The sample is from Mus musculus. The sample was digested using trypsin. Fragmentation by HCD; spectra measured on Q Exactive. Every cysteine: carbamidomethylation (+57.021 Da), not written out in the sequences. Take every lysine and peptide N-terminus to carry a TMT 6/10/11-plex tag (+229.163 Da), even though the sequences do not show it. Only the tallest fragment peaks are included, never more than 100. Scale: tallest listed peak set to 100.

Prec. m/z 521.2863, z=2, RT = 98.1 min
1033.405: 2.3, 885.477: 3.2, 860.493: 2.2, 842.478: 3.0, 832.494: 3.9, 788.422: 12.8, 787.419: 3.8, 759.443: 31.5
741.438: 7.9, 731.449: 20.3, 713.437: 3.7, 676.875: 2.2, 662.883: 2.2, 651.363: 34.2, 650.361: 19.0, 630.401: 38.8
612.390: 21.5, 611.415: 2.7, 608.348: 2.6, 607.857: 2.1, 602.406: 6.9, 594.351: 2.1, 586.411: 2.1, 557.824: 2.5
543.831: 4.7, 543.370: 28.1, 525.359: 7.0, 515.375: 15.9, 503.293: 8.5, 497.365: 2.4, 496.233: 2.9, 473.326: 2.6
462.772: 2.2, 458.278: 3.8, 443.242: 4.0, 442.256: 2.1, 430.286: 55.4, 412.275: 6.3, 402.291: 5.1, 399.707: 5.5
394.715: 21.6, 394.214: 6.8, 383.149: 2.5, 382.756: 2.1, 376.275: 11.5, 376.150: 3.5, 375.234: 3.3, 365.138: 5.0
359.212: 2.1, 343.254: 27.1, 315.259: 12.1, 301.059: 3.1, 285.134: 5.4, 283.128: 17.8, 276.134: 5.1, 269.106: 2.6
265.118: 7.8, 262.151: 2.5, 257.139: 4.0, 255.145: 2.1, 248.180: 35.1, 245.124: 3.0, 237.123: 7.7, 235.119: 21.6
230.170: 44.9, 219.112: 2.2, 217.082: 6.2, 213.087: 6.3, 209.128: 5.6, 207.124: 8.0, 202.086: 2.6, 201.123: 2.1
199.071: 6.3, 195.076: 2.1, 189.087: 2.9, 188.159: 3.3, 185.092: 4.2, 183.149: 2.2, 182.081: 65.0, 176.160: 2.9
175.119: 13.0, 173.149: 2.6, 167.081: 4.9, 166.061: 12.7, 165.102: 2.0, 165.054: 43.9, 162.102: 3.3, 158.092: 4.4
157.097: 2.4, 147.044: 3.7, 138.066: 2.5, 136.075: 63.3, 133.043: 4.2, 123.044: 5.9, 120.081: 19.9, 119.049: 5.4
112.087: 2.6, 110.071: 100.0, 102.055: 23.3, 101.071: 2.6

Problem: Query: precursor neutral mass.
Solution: 1040.558 Da. Working: subtract the proton mass 1.00728 from the m/z, then multiply by 2.

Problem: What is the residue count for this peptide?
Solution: Residue count: 7.

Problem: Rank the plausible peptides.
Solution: {"LSISETY": "high, 99%"}

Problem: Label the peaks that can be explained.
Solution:
102.055 → imm E
136.075 → imm Y
182.081 → y1
230.170 → cleaved tag
265.118 → y2-H2O
283.128 → y2
315.259 → a1
343.254 → b1
402.291 → a2
412.275 → b2-H2O
430.286 → b2
515.375 → a3
525.359 → b3-H2O
543.370 → b3
602.406 → a4
612.390 → b4-H2O
630.401 → b4
731.449 → a5
741.438 → b5-H2O
759.443 → b5
832.494 → a6
842.478 → b6-H2O
860.493 → b6

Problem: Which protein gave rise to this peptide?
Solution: Alpha-1-antiproteinase (SERPINA1, P34955, Bos taurus), residues 313 to 319.